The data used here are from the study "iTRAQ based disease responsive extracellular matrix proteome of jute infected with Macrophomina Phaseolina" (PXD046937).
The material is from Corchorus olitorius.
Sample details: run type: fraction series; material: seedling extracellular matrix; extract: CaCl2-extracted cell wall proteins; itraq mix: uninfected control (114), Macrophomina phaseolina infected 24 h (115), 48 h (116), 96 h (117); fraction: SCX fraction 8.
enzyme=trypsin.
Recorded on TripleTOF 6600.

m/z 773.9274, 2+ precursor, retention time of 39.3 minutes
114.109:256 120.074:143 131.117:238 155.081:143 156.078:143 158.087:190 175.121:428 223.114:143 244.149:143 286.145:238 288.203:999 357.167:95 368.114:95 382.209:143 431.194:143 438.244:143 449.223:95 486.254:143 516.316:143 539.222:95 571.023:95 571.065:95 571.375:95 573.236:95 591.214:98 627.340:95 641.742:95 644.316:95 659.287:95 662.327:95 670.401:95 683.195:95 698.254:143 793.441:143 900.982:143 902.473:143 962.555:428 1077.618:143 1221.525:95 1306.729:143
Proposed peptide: IQDLDGIYLIDLR
Confidence: 99%
PTMs: none | Molecular formula: C70H115N17O22 | Error: -0.0 ppm | Intensity explained: 40% | Backbone bonds with an ion: 6 of 12 | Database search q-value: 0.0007 | From protein: Leucine-rich repeat-containing N-terminal plant-type domain-containing protein (COLO4_30249, A0A1R3H9S0) | Residues: 104-116 | Protein's organism: Corchorus olitorius | Precursor neutral mass: 1545.840 Da | Residues the ladder does not order: I1-D3, G6-L9, I10-D11
Fragment annotation:
* 175.121 = y1 +R
* 288.203 = y2 +L
* 516.316 = y4 +ID
* 962.555 = y8
* 1077.618 = y9 +D
* 357.167 = b3 +IQD
* 158.087 = y1-NH3
* 286.145 = int LDG